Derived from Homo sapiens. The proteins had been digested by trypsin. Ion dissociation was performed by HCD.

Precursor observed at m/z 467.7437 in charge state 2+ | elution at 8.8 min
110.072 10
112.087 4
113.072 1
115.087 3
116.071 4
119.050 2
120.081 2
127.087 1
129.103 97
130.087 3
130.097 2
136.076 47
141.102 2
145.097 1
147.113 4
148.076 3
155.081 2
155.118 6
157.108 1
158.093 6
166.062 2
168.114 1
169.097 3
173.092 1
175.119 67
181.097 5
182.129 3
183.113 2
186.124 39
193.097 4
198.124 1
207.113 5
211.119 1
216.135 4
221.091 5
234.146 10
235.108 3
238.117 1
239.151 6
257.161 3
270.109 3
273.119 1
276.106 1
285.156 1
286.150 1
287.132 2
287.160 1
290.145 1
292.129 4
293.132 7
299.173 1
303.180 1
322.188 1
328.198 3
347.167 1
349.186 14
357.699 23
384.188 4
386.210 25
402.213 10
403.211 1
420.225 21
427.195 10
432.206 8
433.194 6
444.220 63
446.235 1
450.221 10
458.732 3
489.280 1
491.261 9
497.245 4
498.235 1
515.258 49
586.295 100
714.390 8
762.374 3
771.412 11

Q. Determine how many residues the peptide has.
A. Its length is 9 residues.

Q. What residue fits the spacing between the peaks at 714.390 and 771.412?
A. The interval measures 57.022 and matches glycine (G), residue mass 57.021.

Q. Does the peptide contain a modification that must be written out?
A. No, none.

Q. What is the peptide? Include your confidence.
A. {"YGKAAPGDR": "99%"}

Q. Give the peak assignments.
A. y6 at 586.295 | y1 at 175.119 | y4 at 444.220 | y5 at 515.258 | imm. Y at 136.076 | int(GK) at 186.124 | y8(2+) at 386.210 | y7(2+) at 357.699 | b4 at 420.225 | b3 at 349.186 | y8 at 771.412 | y4-NH3 at 427.195 | b4-H2O at 402.213 | b5 at 491.261 | y7 at 714.390 | y1-NH3 at 158.093 | b2 at 221.091 | y5-H2O at 497.245 | a2 at 193.097 | imm. R-NH3 at 112.087 | int(PGD) at 270.109 | int(GKAA) at 328.198 | p-H2O(2+) at 458.732 | int(GKA) at 257.161 | int(AP) at 169.097 | int(AP-CO) at 141.102 | int(PG) at 155.081 | y3 at 347.167 | b6-NH3(2+) at 286.150 | y5-NH3 at 498.235 | y2-NH3 at 273.119 | int(PG-CO) at 127.087 | y2 at 290.145 | y1-H2O at 157.108

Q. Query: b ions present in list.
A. b2, b3, b4 and b5.

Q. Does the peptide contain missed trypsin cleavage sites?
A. Yes: after K3 (1 in all).

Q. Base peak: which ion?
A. m/z 586.295 is due to y6, that is, the last 6 residues (AAPGDR), charge 1+.